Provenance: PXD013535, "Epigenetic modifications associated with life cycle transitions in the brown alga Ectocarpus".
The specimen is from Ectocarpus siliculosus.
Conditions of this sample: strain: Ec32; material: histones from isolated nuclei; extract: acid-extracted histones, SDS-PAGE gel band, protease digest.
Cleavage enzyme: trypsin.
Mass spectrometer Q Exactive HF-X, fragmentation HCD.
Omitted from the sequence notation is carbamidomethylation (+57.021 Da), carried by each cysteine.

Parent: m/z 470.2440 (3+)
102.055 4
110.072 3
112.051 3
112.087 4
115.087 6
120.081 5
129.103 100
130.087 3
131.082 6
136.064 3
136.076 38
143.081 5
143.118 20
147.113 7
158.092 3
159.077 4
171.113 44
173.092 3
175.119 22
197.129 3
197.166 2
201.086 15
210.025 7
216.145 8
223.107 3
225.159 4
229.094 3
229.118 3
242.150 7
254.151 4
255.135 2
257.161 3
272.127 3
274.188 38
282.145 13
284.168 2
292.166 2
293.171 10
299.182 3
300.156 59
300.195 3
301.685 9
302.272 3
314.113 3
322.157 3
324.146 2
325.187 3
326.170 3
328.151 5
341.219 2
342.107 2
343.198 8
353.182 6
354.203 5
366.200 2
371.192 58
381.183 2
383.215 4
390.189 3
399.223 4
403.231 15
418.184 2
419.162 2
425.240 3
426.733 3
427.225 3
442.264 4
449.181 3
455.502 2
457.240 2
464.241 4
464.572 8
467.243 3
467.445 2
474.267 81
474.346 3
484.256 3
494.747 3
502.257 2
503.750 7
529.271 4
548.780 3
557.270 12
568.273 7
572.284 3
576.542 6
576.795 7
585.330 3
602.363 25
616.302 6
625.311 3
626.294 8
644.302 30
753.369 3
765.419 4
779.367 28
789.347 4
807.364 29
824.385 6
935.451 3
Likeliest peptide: AAREESYKAEVR - 99%
Precursor mass error: -0.3 ppm
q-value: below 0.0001
Protein: Globin domain-containing protein (Esi_0341_0029, D7FYD1)
Residues: 6-17
Protein's organism: Ectocarpus siliculosus
Order not shown by the fragments: none
Fragment ions:
ion	m/z
y4	474.267
internal-AEV	300.156
imm(Y)	136.076
y2	274.188
b6	644.302
b7	807.364
a7	779.367
y5	602.363
y1	175.119
internal-AE	201.086
y3	403.231
internal-AEV-H2O	282.145
b5	557.270
y5-NH3++	293.171
y5++	301.685
p-NH3+++	464.572
b6-H2O	626.294
b9++	503.750
b10++	568.273
a6	616.302
a2	115.087
b2	143.081
p-H2O+++	464.241
b7-H2O	789.347
a5	529.271
imm(R-NH3)	112.087
imm(E)	102.055
y6	765.419
y6++	383.215
y7++	426.733
internal-EV	229.118
internal-AE-CO	173.092
y1-NH3	158.092
b8	935.451
y10-NH3++	625.311
y2-NH3	257.161
b9-H2O++	494.747
y5-NH3	585.330
b3	299.182
y4-NH3	457.240
internal-YK	292.166